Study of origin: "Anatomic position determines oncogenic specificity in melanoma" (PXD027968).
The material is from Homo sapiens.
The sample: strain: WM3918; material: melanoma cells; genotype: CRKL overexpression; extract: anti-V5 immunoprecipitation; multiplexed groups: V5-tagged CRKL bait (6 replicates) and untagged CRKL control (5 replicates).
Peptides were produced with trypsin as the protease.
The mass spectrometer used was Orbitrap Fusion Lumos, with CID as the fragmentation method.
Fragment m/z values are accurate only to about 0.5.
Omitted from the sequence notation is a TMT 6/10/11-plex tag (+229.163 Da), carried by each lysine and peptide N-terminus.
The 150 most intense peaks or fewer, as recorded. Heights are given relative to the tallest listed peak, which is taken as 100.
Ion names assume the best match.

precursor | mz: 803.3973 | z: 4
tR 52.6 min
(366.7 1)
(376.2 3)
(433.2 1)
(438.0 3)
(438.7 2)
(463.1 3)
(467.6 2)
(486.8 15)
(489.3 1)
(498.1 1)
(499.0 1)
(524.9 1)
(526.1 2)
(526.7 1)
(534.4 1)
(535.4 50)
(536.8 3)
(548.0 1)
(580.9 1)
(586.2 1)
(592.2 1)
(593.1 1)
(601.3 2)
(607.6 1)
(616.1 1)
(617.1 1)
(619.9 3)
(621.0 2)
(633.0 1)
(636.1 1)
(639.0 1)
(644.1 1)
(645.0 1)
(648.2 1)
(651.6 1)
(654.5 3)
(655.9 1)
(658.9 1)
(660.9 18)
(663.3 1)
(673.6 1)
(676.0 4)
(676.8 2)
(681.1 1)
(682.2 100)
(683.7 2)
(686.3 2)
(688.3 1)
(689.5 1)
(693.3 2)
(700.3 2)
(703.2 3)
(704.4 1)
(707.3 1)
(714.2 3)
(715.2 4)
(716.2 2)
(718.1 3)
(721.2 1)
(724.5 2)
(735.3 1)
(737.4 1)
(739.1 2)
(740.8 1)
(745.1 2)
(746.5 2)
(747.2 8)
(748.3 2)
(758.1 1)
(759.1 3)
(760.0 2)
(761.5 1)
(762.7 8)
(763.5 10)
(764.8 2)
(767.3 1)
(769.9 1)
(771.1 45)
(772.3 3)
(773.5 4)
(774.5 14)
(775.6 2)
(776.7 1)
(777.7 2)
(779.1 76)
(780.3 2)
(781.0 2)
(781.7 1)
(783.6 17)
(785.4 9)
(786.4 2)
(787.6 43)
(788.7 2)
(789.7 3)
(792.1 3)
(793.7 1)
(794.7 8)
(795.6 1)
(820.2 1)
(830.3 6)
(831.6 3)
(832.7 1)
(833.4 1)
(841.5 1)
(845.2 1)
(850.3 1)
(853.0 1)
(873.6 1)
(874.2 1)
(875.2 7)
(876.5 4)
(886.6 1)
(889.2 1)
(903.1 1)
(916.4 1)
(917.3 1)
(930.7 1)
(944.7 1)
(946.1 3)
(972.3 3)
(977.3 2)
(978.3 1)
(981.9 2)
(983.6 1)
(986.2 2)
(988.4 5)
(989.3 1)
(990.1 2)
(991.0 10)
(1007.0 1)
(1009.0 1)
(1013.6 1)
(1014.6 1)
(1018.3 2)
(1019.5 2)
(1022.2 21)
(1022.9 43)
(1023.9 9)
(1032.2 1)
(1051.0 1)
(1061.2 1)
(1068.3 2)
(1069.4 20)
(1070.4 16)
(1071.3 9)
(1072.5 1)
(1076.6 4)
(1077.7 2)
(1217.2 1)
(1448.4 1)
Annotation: y1 = 376.2; y2 = 463.1; y6 = 875.2; y7 = 972.3; y7^2 = 486.8; y8 = 1069.4; y8^2 = 535.4; b4 = 715.2; b5 = 830.3; b6 = 977.3; b7 = 1076.6; y4-H2O = 703.2; b14-H3PO4^2 = 1022.9; b14-H3PO4^3 = 682.2; precursor-H3PO4^4 = 779.1; y4-H2O iso1 = 704.4; b4 iso1 = 716.2; b6 iso1 = 978.3; y8 iso1 = 1070.4; b7 iso1 = 1077.7
ID: VEQEDFVM(+15.99)EGHGKT(+79.97)PPPGEESK
Estimated probability: 85%
Modifications: oxidation on M8 and phosphorylation on T14
Elemental formula: C128[13C]12H220N30[15N]3O48PS
Monoisotopic mass: 3209.5560 Da
Intensity explained: 46%
Bond coverage: 9 of 21
Protein: Isoform 3 of Trinucleotide repeat-containing gene 6B protein (TNRC6B, Q9UPQ9-2)
Position in protein: 16-37
Organism: Homo sapiens
Observed mass: 3209.560 Da
Residues whose order the peaks leave open: V1-E4, M8-T14, P17-E20